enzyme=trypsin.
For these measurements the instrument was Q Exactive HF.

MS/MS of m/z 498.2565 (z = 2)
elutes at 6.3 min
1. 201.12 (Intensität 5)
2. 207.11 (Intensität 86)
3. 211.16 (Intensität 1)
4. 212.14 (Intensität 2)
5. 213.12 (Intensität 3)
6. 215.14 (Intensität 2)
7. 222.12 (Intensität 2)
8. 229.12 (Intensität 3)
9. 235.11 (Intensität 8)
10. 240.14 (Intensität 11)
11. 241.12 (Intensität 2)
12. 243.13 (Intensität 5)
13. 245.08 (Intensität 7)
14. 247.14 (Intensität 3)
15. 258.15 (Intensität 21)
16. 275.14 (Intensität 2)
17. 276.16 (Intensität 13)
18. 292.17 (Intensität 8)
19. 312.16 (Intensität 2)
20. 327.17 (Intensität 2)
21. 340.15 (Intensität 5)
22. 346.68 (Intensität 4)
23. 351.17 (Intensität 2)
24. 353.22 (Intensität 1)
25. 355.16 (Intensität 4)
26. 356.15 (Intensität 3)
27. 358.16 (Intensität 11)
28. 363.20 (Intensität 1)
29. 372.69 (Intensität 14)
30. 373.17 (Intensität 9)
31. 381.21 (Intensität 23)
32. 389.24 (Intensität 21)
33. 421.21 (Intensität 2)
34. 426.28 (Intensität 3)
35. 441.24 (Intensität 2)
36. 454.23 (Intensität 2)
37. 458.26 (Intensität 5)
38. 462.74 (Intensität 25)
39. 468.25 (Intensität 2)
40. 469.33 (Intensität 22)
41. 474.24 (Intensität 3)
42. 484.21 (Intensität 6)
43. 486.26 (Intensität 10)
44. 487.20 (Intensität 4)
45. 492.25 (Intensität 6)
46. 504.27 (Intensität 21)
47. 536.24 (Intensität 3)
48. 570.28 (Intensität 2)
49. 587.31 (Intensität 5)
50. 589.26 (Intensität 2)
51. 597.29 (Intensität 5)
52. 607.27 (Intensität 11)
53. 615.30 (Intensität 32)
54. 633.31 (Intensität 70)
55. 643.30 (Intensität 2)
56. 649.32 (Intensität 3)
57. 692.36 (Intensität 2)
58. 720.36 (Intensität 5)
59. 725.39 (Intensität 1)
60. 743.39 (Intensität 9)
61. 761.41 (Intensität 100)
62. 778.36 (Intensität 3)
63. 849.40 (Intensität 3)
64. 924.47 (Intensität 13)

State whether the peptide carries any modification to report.
No, none to report.

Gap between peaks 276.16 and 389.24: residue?
The spacing of 113.08 matches leucine or isoleucine (L/I), whose residue mass is 113.08.

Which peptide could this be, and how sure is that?
AYKEDLEK (0.99)

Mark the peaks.
int. DL-CO 201.12
a2 207.11
int. LE-CO 215.14
int. DL 229.12
b2 235.11
int. LE 243.13
int. ED 245.08
y2-H2O 258.15
y2 276.16
int. YK 292.17
int. EDL-H2O 340.15
int. KED-H2O 355.16
int. EDL 358.16
b3 363.20
y6-NH3(2+) 372.69
int. KED 373.17
y6(2+) 381.21
y3 389.24
int. YKE 421.21
y7-NH3(2+) 454.23
y7(2+) 462.74
b4-H2O 474.24
y4-H2O 486.26
b4 492.25
y4 504.27
int. YKED 536.24
b5-H2O 589.26
b5 607.27
y5-H2O 615.30
y5 633.31
a6 692.36
b6 720.36
y6-H2O 743.39
y6 761.41
b7 849.40
y7 924.47

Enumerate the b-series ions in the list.
b2, b3, b4, b5, b6 and b7.

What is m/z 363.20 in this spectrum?
That peak, m/z 363.20, is b3: the first 3 residues (AYK), charge 1+.

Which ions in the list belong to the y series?
y2, y3, y4, y5, y6 and y7.

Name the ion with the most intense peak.
Ion y6 is the peak at m/z 761.41: the last 6 residues (KEDLEK), charge 1+.